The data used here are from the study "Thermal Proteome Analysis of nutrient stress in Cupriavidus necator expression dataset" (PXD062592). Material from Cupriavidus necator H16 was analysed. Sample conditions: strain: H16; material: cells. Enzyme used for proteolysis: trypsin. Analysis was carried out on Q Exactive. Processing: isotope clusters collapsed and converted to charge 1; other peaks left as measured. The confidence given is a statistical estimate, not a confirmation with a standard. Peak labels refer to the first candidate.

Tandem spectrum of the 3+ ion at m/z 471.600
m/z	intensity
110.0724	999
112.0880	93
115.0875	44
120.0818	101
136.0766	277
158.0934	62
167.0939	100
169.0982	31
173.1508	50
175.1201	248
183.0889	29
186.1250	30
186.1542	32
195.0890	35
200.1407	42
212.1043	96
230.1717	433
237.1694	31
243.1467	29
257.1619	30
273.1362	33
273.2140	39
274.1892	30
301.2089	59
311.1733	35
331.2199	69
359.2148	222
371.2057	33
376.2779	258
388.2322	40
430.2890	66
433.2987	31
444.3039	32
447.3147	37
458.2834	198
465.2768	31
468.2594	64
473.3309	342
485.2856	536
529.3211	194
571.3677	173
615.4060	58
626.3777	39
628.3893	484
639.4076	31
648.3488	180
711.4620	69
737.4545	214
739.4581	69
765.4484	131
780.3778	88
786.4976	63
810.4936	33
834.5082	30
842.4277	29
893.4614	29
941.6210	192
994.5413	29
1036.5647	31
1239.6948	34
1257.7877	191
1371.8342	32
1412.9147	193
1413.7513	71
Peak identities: 110.0724 [Imm-H]; 485.2856 [y4]; 628.3893 [b4]; 230.1717 [tag ion]; 136.0766 [Imm-Y]; 175.1201 [y1]; 359.2148 [b1]; 737.4545 [a5]; 458.2834 [b2]; 648.3488 [y5]; 571.3677 [b3]; 765.4484 [b5]; 167.0939 [internal GH-CO]; 212.1043 [internal PN]; 112.0880 [Imm-R-NH3]; 331.2199 [a1]; 430.2890 [a2]; 468.2594 [y4-NH3]; 158.0934 [y1-NH3]; 388.2322 [y3]; 311.1733 [internal PNV]; 195.0890 [internal GH]; 371.2057 [y3-NH3]; 257.1619 [y2-NH3]; 274.1892 [y2]; 243.1467 [y4^2]; 842.4277 [y7]
Top candidate: [TMT6plex]-EVLGHYPNVR [99%]
Modified residues: a TMT 6/10/11-plex tag on the N-terminus | Elemental formula: C61[13C]4H102N17[15N]O17 | Calculated monoisotopic mass: 1411.7775 Da | Cleavages seen: 9 of 9 | Protein: Phosphopantetheine adenylyltransferase (coaD, Q0KEQ3) | Residues: 56-65 | Taxon: Cupriavidus necator